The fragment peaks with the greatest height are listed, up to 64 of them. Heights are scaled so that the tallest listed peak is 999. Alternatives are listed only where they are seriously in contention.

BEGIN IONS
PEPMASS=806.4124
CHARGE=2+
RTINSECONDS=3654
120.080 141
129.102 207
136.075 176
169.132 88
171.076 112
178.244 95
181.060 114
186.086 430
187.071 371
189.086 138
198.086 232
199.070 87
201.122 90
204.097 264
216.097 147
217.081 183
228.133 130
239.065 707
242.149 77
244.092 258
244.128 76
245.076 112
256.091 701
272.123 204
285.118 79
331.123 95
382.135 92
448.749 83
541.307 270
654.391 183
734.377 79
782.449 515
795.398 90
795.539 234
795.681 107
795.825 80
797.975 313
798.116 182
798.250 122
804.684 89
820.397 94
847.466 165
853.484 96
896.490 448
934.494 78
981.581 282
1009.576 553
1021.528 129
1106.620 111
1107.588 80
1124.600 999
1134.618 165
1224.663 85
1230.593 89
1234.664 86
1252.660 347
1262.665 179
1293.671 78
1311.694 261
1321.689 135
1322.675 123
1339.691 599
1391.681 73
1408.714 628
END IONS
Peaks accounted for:
y2 +GQ: 204.10
y12: 1124.60
y14 +AG: 1252.66
y15 +S: 1339.69
b2 +NA: 186.09
b15: 1311.69
b16 +P: 1408.71
y2-NH3: 187.07
y12-NH3: 1107.59
y15-H2O: 1321.69
y15-NH3: 1322.68
b3-NH3: 256.09
b15-H2O: 1293.67
b16-NH3: 1391.68
internal SAG-H2O: 198.09
internal SAG: 216.10
internal GLA: 242.15
Hits:
  NASSAGRLQGLAGGAPGQ: 0.45

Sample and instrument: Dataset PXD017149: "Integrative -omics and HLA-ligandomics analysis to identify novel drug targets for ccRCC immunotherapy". Species of origin: Homo sapiens. Sample details: material: tumor tissue; clinical group: clear cell renal cell carcinoma; extract: HLA class II peptides (Tü39 and L243 immunoprecipitation). Prep note: protease digestion skipped. These are HCD spectra acquired on LTQ Orbitrap.